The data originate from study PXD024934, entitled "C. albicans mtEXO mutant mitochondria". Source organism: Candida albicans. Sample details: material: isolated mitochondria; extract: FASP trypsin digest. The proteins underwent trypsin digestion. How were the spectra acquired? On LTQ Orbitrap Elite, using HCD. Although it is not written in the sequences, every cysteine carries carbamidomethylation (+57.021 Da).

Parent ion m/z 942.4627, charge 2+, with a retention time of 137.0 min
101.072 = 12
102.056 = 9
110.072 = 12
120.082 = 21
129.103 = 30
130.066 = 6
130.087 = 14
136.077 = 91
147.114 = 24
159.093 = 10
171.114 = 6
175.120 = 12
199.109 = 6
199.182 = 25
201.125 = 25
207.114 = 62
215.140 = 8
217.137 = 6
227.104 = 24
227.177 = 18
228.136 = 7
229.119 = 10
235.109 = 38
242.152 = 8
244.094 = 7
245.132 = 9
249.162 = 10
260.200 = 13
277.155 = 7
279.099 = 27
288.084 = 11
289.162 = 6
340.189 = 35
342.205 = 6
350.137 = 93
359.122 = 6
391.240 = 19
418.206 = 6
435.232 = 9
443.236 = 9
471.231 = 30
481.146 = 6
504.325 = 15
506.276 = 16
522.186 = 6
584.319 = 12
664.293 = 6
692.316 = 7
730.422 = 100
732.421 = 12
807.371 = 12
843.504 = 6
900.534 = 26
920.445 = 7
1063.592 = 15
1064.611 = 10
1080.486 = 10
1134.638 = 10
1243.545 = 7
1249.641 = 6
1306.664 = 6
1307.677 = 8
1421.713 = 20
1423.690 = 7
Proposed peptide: AYDLN[Deamidated]GDAYGIPELMIK
Certainty: very high
Monoisotopic mass: 1882.9023 Da | Mass error: +4.6 ppm | Cleavages seen: 13 of 16 | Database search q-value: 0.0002 | Protein: Aconitate hydratase, mitochondrial (ACO2, A0A1D8PT27) | Protein's organism: Candida albicans | Order not fixed by the main ion series: A1-Y2, G6-D7, P12-E13
Ions assigned: {"102.056": "Imm-E", "129.103": "y1-H2O", "130.087": "y1-NH3", "136.077": "Imm-Y", "147.114": "y1", "171.114": "internal GI", "199.109": "internal PE-CO", "201.125": "internal DL-CO", "207.114": "a2", "217.137": "internal LM-CO", "227.104": "internal PE", "229.119": "internal DL", "235.109": "b2", "244.094": "internal GDA", "245.132": "internal LM", "260.200": "y2", "279.099": "internal YD", "288.084": "internal N[Deamidated]GD", "340.189": "internal IPE", "350.137": "b3", "359.122": "internal N[Deamidated]GDA", "391.240": "y3", "471.231": "internal PELM", "504.325": "y4", "584.319": "internal PELMI", "730.422": "y6", "843.504": "y7", "900.534": "y8", "1063.592": "y9", "1134.638": "y10", "1306.664": "y12", "1307.677": "y12 M+1", "1421.713": "y13"}